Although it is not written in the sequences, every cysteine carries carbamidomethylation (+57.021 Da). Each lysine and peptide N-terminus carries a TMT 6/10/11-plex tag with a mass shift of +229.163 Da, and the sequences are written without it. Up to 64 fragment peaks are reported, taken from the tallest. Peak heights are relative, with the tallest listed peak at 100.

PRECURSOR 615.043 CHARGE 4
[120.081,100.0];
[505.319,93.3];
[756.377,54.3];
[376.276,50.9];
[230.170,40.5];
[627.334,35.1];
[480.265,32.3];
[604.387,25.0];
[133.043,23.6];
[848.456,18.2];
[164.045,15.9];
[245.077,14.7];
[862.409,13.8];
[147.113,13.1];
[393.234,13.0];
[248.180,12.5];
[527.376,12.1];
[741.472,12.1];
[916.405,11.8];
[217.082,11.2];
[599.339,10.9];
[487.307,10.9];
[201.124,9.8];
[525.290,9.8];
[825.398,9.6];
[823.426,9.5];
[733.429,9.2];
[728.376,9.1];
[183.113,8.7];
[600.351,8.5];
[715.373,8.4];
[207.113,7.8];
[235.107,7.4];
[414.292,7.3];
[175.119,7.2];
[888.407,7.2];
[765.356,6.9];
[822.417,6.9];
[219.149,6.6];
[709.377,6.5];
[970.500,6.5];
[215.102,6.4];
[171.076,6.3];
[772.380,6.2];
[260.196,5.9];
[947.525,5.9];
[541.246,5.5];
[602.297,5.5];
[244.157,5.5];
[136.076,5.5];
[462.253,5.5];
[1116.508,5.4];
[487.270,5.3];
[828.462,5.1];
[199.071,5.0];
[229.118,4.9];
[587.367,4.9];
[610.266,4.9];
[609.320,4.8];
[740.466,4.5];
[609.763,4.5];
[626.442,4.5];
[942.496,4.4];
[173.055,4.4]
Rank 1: YSFECTDGSSFVDEVEK, firm
Molecular formula: C102[13C]8H163N21[15N]2O38S; Matched intensity: 72%; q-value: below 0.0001; Protein: Slit homolog 2 protein (SLIT2, O94813); Residues: 1502-1518; Residues whose order the peaks leave open: T6-F11
Fragment annotation: 376.28 [y1], 505.32 [y2], 604.39 [y3], 733.43 [y4], 848.46 [y5], 947.53 [y6], 393.23 [b1], 480.27 [b2], 627.33 [b3], 756.38 [b4], 916.41 [b5], 487.31 [y2-H2O], 244.16 [y2-H2O++], 462.25 [b2-H2O], 609.32 [b3-H2O], 599.34 [a3], 728.38 [a4], 888.41 [a5], 173.06 [int(DG)], 199.07 [int(TD-H2O)], 201.12 [int(EV-CO)], 207.11 [int(SF-CO)], 215.10 [int(VD)], 217.08 [int(TD)], 229.12 [int(EV)], 235.11 [int(SF)], 245.08 [int(DE)], 120.08 [immonium F], 133.04 [immonium C(cam)], 136.08 [immonium Y], 230.17 [intact tag]

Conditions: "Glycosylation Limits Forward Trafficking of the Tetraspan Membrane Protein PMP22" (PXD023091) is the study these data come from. organism=Homo sapiens. The study asks how N-glycosylation and ER quality control factors limit plasma membrane trafficking of PMP22 and its Charcot-Marie-Tooth disease variants. Myc-tagged wild type, glycosylation-deficient N41Q and unstable L16P PMP22 were expressed in HEK293 cells and co-immunoprecipitated with anti-myc beads; interacting proteins were quantified by TMT 6-plex against mock (untagged) controls. Experimental condition: strain: HEK293; material: cell lysate; treatment: anti-myc co-immunoprecipitation (PMP22 bait); extract: anti-myc immunoprecipitate; method: TMT 6-plex, MudPIT LC-MS/MS. Protease: trypsin. Fragmented using HCD.